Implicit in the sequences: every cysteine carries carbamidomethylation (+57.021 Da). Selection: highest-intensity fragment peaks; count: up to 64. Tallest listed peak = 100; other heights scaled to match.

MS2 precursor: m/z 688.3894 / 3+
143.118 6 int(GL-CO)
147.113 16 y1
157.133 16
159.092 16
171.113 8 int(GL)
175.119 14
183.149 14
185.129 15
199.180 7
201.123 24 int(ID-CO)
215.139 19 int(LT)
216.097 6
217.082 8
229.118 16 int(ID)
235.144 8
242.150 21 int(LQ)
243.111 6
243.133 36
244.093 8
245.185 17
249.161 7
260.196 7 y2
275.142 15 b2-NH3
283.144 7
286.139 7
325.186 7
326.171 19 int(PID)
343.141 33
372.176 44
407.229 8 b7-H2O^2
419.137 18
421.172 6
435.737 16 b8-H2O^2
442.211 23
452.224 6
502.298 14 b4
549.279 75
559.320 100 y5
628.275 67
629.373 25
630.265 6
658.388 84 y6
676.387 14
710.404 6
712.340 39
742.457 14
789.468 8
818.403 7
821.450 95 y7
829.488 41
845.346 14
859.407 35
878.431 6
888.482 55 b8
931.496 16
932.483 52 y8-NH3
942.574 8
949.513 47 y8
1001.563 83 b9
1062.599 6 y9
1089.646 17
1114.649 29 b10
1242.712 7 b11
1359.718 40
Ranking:
- KYPIDLTGLLQYVGNQLK - near certain, 99%
PTMs: none | Chemical formula: C96H155N23O27 | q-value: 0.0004 | From protein: THO complex subunit 2 (NEMVEDRAFT_v1g80056, A7RFE1) | Protein positions: 497-514 | Taxon: Nematostella vectensis | Observed mass: 2062.146 Da

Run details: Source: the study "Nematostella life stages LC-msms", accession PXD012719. Taxonomy: Nematostella vectensis. Protease used: trypsin. MS used: Q Exactive. The software merged each recognised isotope cluster into one peak at charge 1.